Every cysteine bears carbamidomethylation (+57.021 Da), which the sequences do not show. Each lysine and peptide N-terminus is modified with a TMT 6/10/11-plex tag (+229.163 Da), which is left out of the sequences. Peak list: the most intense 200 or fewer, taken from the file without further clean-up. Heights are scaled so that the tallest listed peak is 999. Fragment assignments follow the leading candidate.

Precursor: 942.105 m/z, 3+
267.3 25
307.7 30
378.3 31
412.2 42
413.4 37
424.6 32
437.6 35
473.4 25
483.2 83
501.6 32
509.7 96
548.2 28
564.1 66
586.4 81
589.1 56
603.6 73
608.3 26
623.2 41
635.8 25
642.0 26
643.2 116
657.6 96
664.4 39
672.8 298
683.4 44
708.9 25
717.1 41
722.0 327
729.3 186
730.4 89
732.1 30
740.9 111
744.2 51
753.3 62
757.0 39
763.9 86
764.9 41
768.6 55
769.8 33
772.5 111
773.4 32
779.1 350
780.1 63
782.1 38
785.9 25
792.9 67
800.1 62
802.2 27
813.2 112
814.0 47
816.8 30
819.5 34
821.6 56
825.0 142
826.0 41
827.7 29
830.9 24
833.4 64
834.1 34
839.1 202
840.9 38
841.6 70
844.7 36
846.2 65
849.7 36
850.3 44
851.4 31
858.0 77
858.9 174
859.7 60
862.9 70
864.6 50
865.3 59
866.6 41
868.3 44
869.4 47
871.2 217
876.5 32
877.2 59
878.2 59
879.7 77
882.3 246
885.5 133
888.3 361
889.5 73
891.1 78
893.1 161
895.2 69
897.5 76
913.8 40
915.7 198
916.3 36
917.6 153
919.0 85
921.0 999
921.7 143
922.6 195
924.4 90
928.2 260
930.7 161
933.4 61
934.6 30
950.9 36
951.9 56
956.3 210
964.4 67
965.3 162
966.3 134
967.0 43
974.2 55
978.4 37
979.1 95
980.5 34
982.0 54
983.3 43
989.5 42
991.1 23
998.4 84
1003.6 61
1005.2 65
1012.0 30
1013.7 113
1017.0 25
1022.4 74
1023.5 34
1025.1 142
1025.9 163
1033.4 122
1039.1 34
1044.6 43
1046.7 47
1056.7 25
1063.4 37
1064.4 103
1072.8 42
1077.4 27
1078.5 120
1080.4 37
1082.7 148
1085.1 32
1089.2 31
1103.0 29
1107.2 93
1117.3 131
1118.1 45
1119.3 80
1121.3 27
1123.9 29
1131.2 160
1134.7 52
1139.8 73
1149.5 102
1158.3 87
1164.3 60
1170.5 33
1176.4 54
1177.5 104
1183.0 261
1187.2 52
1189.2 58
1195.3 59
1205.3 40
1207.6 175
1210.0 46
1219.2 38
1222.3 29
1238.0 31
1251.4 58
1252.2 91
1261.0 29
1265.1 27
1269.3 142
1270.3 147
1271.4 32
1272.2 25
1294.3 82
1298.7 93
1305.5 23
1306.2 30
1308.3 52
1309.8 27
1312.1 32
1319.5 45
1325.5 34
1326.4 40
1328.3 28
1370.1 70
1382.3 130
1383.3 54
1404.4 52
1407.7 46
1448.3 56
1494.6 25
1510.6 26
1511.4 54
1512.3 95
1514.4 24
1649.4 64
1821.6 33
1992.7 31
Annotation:
- 1269.3: y(11)
- 1382.3: y(12)
- 825.0: y(14)^2+
- 930.7: y(16)^2+
- 1158.3: y(21)^2+
- 772.5: y(21)^3+
- 657.6: b(10)^2+
- 722.0: b(11)^2+
- 1131.2: b(19)^2+
- 1252.2: b(21)^2+
- 866.6: b(7)-H3PO4
- 672.8: b(11)-H3PO4^2+
- 729.3: b(12)-H3PO4^2+
- 813.2: b(13)-H2O^2+
- 858.9: b(15)-H3PO4^2+
- 974.2: b(17)-H3PO4^2+
- 1383.3: y(12) M+1
Best candidate: LS[Phospho]GLANVVLHELSGDDDTDQNM[Oxidation]R
Posterior probability: 99%
Alternative assignments: none found
Modifications: phosphorylation on S2 and oxidation on M22 | Theoretical neutral mass: 2823.2949 Da | Intensity explained: 15% | Protein match: Golgin subfamily B member 1 (GOLGB1, Q14789) | Order taken from the database: L1-S2, G3-V7, V8-L9, S13-D19, Q20-N21, M22-R23

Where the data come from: Species sampled: Homo sapiens. Data acquired on Orbitrap Fusion. Fragment tolerance: 0.5 m/z.